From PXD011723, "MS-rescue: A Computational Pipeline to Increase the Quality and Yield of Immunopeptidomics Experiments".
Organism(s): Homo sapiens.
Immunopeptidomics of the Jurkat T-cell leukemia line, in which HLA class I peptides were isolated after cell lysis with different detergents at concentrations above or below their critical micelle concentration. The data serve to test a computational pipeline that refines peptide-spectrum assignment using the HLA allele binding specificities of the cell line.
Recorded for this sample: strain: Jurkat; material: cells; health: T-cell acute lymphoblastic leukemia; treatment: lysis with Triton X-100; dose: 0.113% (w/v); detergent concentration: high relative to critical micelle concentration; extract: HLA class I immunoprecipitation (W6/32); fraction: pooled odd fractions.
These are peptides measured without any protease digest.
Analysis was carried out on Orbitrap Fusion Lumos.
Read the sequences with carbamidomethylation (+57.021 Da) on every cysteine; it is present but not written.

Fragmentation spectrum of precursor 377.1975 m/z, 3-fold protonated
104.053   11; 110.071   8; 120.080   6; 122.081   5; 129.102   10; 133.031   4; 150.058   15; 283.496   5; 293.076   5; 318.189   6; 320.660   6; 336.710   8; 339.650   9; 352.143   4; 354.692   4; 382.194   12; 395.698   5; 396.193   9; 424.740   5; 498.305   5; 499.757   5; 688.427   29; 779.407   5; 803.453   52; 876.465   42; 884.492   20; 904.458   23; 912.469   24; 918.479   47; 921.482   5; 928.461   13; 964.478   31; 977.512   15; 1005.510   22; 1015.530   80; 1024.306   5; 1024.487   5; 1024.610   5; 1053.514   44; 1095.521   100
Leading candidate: NPDDRRIIM (99%)
Mods: none; Chemical formula: C46H80N16O15S; Calculated mass: 1128.5710 Da; Error: -0.3 ppm; Protein match: Thymidylate synthase (TYMS, P04818); Location: 171-179; Order not shown by the fragments: R5-I8
Peaks accounted for:
ion	m/z
imm. M	104.053
y1	150.058
y8-NH3++	499.757
y5	688.427
y6	803.453
y7	918.479
y8	1015.530